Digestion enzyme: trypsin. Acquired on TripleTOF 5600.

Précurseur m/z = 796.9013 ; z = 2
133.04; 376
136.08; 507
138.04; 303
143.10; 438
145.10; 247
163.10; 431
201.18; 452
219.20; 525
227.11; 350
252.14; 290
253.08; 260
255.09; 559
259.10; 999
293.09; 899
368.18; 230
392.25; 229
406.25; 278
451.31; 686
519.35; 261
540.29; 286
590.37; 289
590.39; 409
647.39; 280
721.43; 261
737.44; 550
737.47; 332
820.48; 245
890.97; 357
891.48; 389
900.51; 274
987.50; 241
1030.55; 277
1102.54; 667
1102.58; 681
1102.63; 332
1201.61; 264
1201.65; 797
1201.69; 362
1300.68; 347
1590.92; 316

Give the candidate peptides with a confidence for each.
[+304.2054]-TIAFYSDVVC[+57.0215]N
Confidence in the match: high

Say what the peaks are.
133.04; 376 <imm C(cam)>
136.08; 507 <imm Y>
138.04; 303 <?>
143.10; 438 <?>
145.10; 247 <?>
163.10; 431 <?>
201.18; 452 <?>
219.20; 525 <?>
227.11; 350 <?>
252.14; 290 <?>
253.08; 260 <?>
255.09; 559 <?>
259.10; 999 <?>
293.09; 899 <y2>
368.18; 230 <?>
392.25; 229 <?>
406.25; 278 <b1>
451.31; 686 <?>
519.35; 261 <b2>
540.29; 286 <?>
590.37; 289 <?>
590.39; 409 <b3>
647.39; 280 <?>
721.43; 261 <?>
737.44; 550 <b4>
737.47; 332 <?>
820.48; 245 <?>
890.97; 357 <?>
891.48; 389 <?>
900.51; 274 <b5>
987.50; 241 <?>
1030.55; 277 <?>
1102.54; 667 <?>
1102.58; 681 <b7>
1102.63; 332 <?>
1201.61; 264 <?>
1201.65; 797 <b8>
1201.69; 362 <?>
1300.68; 347 <b9>
1590.92; 316 <?>

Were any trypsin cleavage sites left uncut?
Zero missed sites.

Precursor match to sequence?
m/z calculated: 796.9002. Resulting error: +1.3 ppm.